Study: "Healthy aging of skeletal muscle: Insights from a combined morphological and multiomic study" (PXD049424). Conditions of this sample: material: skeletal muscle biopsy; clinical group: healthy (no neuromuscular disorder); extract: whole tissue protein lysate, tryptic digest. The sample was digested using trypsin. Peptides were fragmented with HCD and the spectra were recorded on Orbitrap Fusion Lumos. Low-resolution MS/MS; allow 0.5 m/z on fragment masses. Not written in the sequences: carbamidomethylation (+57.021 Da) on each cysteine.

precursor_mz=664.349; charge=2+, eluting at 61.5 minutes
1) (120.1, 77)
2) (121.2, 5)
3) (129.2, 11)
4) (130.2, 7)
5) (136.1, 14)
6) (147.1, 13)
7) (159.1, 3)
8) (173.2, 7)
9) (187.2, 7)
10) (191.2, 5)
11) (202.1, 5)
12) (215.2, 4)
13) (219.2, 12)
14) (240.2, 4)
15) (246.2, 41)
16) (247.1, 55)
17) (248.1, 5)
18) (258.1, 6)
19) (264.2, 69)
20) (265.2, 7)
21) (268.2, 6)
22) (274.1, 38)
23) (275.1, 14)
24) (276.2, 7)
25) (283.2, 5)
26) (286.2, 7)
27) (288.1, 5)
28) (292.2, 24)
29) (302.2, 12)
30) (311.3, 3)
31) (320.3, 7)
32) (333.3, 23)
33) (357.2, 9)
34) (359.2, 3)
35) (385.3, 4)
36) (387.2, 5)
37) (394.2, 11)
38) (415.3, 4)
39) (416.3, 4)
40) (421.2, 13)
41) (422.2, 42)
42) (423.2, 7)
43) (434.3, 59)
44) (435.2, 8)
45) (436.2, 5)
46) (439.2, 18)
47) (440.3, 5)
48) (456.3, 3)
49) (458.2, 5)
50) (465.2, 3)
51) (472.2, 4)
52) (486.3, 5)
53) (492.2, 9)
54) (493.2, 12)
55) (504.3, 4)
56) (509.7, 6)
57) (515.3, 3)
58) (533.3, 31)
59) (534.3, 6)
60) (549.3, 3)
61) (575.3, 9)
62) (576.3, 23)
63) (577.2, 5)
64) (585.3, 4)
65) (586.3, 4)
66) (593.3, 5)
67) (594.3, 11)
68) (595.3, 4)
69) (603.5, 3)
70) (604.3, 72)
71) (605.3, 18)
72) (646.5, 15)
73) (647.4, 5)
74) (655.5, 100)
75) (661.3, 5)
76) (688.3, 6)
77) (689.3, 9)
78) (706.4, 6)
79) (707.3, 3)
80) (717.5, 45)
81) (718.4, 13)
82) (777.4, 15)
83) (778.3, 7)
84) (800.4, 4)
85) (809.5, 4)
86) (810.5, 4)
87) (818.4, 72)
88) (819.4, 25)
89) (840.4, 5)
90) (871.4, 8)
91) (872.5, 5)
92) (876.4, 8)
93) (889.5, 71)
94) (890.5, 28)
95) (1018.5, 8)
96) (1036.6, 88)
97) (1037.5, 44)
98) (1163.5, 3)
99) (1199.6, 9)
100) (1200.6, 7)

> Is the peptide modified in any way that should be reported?
Modifications to report: none.

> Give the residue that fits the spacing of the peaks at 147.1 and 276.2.
The spacing of 129.1 matches glutamate (E), whose residue mass is 129.0.

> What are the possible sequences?
QYFATIAVTGEK
Estimated probability: 99%
Other contenders: none close

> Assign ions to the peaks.
- 147.1: y_1
- 276.2: y_2
- 333.3: y_3
- 434.3: y_4
- 533.3: y_5
- 604.3: y_6
- 717.5: y_7
- 359.2: y_7++
- 818.4: y_8
- 889.5: y_9
- 1036.6: y_10
- 1199.6: y_11
- 292.2: b_2
- 439.2: b_3
- 129.2: y_1-H2O
- 258.1: y_2-H2O
- 416.3: y_4-H2O
- 515.3: y_5-H2O
- 800.4: y_8-H2O
- 1018.5: y_10-H2O
- 274.1: b_2-H2O
- 421.2: b_3-H2O
- 422.2: b_3-NH3
- 492.2: b_4-H2O
- 493.2: b_4-NH3
- 593.3: b_5-H2O
- 594.3: b_5-NH3
- 706.4: b_6-H2O
- 777.4: b_7-H2O
- 1163.5: b_11-H2O
- 264.2: a_2
- 655.5: parent-H2O++
- 120.1: F immonium
- 136.1: Y immonium
- 423.2: b_3-NH3 isotope
- 435.2: y_4 isotope
- 440.3: b_3 isotope
- 534.3: y_5 isotope
- 595.3: b_5-NH3 isotope
- 605.3: y_6 isotope
- 718.4: y_7 isotope
- 819.4: y_8 isotope
- 890.5: y_9 isotope
- 1037.5: y_10 isotope
- 1200.6: y_11 isotope

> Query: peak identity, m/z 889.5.
m/z 889.5 is identified as y_9, representing the last 9 residues (ATIAVTGEK), charge 1+.